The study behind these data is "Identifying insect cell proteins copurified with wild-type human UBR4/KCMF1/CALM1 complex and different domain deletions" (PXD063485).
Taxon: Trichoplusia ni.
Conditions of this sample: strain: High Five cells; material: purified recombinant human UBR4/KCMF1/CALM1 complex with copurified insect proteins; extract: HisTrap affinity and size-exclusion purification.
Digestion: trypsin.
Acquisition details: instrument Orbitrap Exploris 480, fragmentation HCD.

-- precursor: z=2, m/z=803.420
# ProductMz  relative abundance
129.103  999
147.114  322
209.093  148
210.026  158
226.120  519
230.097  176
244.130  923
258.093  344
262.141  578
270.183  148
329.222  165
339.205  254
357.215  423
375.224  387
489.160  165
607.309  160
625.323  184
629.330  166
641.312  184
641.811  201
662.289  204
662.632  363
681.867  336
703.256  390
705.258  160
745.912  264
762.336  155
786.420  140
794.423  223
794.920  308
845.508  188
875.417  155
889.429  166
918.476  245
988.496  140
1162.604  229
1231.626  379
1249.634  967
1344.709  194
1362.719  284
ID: DKISDSDKQTILDK
Confidence in the match: 0.99
Other candidates: none
PTMs: none; Share of listed intensity explained: 70%; Bond coverage: 9 of 13; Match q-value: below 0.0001; Observed mass: 1604.825 Da; Order not shown by the fragments: D5-D7, Q9-I11
Matched peaks: 147.11 = y1, 262.14 = y2, 375.22 = y3, 845.51 = y7, 1162.60 = y10, 1249.63 = y11, 625.32 = y11++, 1362.72 = y12, 681.87 = y12++, 745.91 = y13++, 244.13 = b2, 357.22 = b3, 889.43 = b8, 1231.63 = b11, 1344.71 = b12, 129.10 = y1-H2O, 226.12 = b2-H2O, 339.21 = b3-H2O, 607.31 = b11-H2O++, 329.22 = a3, 794.42 = precursor-H2O++, 794.92 = precursor-NH3++